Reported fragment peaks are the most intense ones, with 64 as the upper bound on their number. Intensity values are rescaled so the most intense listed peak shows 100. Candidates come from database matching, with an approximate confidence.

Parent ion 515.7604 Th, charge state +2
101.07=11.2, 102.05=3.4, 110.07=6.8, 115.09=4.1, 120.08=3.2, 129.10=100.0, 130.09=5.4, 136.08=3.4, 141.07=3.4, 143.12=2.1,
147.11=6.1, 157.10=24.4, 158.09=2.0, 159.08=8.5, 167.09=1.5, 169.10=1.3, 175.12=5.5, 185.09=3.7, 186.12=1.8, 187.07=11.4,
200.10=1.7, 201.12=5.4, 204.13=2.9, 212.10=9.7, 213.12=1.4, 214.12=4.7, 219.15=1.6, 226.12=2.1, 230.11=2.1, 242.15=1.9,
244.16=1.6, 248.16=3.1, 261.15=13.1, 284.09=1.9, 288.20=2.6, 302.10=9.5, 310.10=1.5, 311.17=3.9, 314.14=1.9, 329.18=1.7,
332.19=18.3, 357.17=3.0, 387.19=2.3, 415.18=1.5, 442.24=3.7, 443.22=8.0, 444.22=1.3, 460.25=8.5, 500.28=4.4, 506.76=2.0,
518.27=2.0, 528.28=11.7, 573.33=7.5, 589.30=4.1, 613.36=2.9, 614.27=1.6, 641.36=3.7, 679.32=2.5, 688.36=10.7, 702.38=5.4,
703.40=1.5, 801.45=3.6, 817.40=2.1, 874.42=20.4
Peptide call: GVGEDIQAGGK 99%
Calculated monoisotopic mass: 1029.5091 Da; Precursor error: -2.8 ppm; Bond coverage: 9 of 10; Precursor neutral mass: 1029.506 Da; Stretches of unproven order: G1-V2
Annotated peaks:
y1 147.11
y2 204.13
y3 261.15
y4 332.19
y5 460.25
y6 573.33
y7 688.36
y8 817.40
y9 874.42
b2 157.10
b3 214.12
y1-NH3 130.09
y5-NH3 443.22
a2 129.10
a3 186.12
p-H2O 2+ 506.76
int(GE-CO) 159.08
int(GE) 187.07
int(QA) 200.10
int(IQ) 242.15
int(GED-H2O) 284.09
int(GED) 302.10
int(QAGG) 314.14
int(DIQ) 357.17
int(GEDI) 415.18
Q immonium 101.07
E immonium 102.05

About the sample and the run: Peptides were generated by digestion with trypsin. Instrument = Q Exactive HF; fragmentation = HCD.